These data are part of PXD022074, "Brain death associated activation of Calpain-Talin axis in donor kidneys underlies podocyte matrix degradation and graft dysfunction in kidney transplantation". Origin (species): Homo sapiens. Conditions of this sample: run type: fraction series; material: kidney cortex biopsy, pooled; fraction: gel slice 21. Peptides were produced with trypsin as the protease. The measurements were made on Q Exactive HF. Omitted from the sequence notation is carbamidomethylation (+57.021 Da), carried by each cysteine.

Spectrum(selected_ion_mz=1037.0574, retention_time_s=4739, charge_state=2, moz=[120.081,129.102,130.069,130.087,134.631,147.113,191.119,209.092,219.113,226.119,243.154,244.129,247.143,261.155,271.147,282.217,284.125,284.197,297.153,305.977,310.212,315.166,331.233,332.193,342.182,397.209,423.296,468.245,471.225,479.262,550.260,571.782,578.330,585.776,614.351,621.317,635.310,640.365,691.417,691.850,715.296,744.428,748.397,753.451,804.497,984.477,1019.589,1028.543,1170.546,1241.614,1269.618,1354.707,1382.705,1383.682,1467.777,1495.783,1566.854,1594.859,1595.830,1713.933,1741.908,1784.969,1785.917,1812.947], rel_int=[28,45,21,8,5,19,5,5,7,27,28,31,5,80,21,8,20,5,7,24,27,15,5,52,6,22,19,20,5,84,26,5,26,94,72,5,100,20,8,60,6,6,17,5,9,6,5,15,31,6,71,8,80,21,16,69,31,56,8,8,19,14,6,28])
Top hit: (+26.02)-MLAEDELRDAVLLVFANK (likely, 70%)
Fragment assignments: 147.113 (y1 +K), 261.155 (y2 +N), 332.193 (y3 +A), 479.262 (y4 +F), 578.330 (y5 +V), 691.417 (y6 +L), 804.497 (y7 +L), 744.428 (y13++), 271.147 (b2 +(+26.02)-ML), 342.182 (b3 +A), 471.225 (b4 +E), 715.296 (b6 +DE), 984.477 (b8 +LR), 550.260 (b9++ +D), 1170.546 (b10 +A), 585.776 (b10++), 1269.618 (b11 +V), 635.310 (b11++), 1382.705 (b12 +L), 691.850 (b12++), 1495.783 (b13 +L), 748.397 (b13++), 1594.859 (b14 +V), 1741.908 (b15 +F), 1812.947 (b16 +A), 129.102 (y1-H2O), 130.087 (y1-NH3), 244.129 (y2-NH3), 315.166 (y3-NH3), 1713.933 (y15-H2O), 1784.969 (y16-H2O), 1785.917 (y16-NH3), 130.069 (a1), 243.154 (a2), 1241.614 (a11), 1354.707 (a12), 1467.777 (a13), 1566.854 (a14), 1028.543 (precursor-NH3++), 191.119 (FA-CO internal), 219.113 (FA internal), 247.143 (VF internal), 284.197 (AVL internal), 120.081 (immonium F)